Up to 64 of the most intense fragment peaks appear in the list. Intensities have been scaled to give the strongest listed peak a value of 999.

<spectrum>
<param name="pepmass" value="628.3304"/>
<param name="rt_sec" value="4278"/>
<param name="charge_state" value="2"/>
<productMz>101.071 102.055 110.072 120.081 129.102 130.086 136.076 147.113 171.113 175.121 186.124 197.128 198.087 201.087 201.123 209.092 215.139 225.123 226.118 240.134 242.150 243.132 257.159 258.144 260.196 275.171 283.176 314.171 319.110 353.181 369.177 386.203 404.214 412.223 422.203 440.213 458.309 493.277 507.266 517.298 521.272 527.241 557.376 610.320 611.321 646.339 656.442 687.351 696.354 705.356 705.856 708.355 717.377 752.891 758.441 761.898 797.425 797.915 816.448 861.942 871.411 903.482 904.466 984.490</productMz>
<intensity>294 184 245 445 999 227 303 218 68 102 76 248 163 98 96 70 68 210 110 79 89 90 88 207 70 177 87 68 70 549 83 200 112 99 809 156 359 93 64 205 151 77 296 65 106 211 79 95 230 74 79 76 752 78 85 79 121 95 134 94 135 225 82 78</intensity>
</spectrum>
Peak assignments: 147.113 y1 | 275.171 y2 | 404.214 y3 | 517.298 y4 | 646.339 y5 | 717.377 y6 | 816.448 y7 | 903.482 y8 | 225.123 b2 | 353.181 b3 | 440.213 b4 | 610.320 b6 | 129.102 y1-H2O | 130.086 y1-NH3 | 257.159 y2-H2O | 258.144 y2-NH3 | 386.203 y3-H2O | 507.266 y9-H2O++ | 422.203 b4-H2O | 521.272 b5-H2O | 197.128 a2 | 171.113 internal-VA | 201.087 internal-AE | 215.139 internal-EL-CO | 242.150 internal-LQ | 243.132 internal-EL | 314.171 internal-AEL | 101.071 imm Q | 102.055 imm E
First choice: (-17.03)-QLQSVAELEQK - 99%
Mods: cyclisation to pyroglutamate on the N-terminus; Theoretical neutral mass: 1254.6456 Da; Error: +0.5 ppm; Matched intensity: 61%; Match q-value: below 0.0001; Measured neutral mass: 1254.646 Da; Residues whose order the peaks leave open: Q1-L2

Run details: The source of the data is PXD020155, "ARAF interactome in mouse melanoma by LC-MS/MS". The sample was obtained from Mus musculus. Digestion protease: trypsin. Spectra from Q Exactive HF-X, fragmentation method HCD.